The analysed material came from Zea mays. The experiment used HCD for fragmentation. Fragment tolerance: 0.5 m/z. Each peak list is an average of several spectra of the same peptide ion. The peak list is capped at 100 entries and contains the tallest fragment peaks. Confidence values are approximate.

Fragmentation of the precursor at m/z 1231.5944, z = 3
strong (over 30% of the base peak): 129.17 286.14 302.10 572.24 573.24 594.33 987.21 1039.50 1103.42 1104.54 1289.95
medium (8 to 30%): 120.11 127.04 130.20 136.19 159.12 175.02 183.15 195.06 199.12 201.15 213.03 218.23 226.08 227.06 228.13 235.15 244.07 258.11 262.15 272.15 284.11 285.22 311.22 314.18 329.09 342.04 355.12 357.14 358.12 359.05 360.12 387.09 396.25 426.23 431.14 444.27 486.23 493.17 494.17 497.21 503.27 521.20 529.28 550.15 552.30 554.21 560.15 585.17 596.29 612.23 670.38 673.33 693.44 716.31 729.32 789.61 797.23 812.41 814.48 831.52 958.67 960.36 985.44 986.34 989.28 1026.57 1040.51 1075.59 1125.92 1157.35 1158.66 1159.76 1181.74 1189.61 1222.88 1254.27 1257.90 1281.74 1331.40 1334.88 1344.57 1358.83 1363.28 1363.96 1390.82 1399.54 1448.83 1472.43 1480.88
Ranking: {"VWAETFYAM(ox)AENNVM(ox)FEGILLKPSM(ox)VTPGAEAK": 0.98}
Modifications: oxidation on M9, oxidation on M15 and oxidation on M25; Monoisotopic mass: 3691.7612 Da; Backbone bonds with an ion: 15 of 32; Order not fixed by the main ion series: V1-W2, T5-F6, Y7-A8, V14-E17, G18-I19, L20-K22, P23-V26, P28-E31, A32-K33
Fragment ions: 572.24 [y6], 1103.42 [y11], 286.14 [b2], 1289.95 [y24++], 573.24 [y6 iso1], 1104.54 [y11 iso1], 129.17 [y1-H2O], 987.21 [y27+++], 673.33 [y7], 357.14 [b3], 159.12 [imm(W)], 1344.57 [y13 or b23++], 729.32 [y14++], 258.11 [a2], 120.11 [imm(F)], 486.23 [b4], 1363.28 [y25++], 218.23 [y2], 716.31 [b6-H2O], 329.09 [y3-H2O or a3], 814.48 [y16++], 1254.27 [y23++], 1189.61 [y22++], 554.21 [y6-H2O], 1075.59 [y20++], 552.30 [y11++]